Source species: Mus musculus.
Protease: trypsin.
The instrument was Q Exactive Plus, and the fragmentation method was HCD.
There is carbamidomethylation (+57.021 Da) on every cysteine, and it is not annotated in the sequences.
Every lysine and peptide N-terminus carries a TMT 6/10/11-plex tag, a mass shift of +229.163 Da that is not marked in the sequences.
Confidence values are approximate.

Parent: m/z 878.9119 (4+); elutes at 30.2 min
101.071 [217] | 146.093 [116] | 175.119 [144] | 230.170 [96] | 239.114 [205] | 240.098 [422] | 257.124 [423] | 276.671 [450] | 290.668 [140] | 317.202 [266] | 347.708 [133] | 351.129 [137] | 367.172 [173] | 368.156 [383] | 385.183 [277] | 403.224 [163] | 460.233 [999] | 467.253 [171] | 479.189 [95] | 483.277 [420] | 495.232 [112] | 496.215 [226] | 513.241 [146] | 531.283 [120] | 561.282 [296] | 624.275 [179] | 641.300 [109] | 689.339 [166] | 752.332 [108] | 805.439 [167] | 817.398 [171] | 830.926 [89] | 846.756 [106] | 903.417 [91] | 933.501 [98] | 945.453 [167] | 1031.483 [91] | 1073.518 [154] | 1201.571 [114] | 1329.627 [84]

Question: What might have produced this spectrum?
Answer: SPS[Phospho]PPQQQQQQQQQQQQQQQQQTPGMR - firm, 98%

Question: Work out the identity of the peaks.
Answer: 175.119 (y1); 460.233 (y4); 561.282 (y5); 689.339 (y6); 817.398 (y7); 945.453 (y8); 1073.518 (y9); 1201.571 (y10); 1329.627 (y11); 317.202 (b1); 903.417 (b6); 1031.483 (b7); 483.277 (b3-H3PO4); 805.439 (b6-H3PO4); 933.501 (b7-H3PO4); 257.124 (internal QQ); 385.183 (internal QQQ); 513.241 (internal QQQQ); 101.071 (immonium Q); 230.170 (whole tag)

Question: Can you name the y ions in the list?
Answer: y1, y4, y5, y6, y7, y8, y9, y10 and y11.